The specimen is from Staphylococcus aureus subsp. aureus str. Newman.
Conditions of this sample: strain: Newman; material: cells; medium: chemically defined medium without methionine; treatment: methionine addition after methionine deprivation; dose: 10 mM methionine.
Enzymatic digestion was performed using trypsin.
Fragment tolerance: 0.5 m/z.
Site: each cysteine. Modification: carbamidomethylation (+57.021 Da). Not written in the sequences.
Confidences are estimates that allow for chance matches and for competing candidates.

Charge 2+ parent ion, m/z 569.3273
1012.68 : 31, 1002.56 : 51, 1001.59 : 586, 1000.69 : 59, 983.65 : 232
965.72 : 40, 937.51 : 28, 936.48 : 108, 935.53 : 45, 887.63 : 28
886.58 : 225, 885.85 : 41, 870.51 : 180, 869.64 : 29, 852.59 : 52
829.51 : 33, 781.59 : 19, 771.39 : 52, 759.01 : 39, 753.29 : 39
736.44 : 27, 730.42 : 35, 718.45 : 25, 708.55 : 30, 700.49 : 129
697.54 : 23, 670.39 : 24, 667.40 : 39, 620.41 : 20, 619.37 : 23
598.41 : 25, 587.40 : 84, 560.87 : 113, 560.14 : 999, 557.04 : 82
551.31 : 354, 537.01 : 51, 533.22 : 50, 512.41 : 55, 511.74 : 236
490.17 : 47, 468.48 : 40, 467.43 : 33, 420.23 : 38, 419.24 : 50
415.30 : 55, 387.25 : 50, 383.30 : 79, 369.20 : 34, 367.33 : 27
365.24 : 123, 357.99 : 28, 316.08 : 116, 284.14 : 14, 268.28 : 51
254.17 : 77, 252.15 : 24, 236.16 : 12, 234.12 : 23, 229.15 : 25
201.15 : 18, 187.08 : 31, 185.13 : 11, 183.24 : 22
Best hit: K[Label:13C(6)15N(2)]DGELGYVLK[Label:13C(6)15N(2)] - 99%
PTMs: a heavy SILAC label on K1 and a heavy SILAC label on K10
Calculated monoisotopic mass: 1136.6412 Da
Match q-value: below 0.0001
From protein: Foldase protein PrsA (prsA, A6QI23)
Protein positions: 200-209
Taxon: Staphylococcus aureus
Order taken from the database: G6-Y7
Matched peaks: {"precursor-H2O++": 560.14, "y9": 1001.59, "b5": 551.31, "b9": 983.65, "y8": 886.58, "b8": 870.51, "y6": 700.49, "y5": 587.40, "y7++": 415.30, "y4-H2O": 512.41, "b7": 771.39, "y9 iso1": 1002.56, "y2": 268.28, "y7": 829.51, "y8 iso1": 887.63, "y3": 367.33, "b2": 252.15, "b2-H2O": 234.12}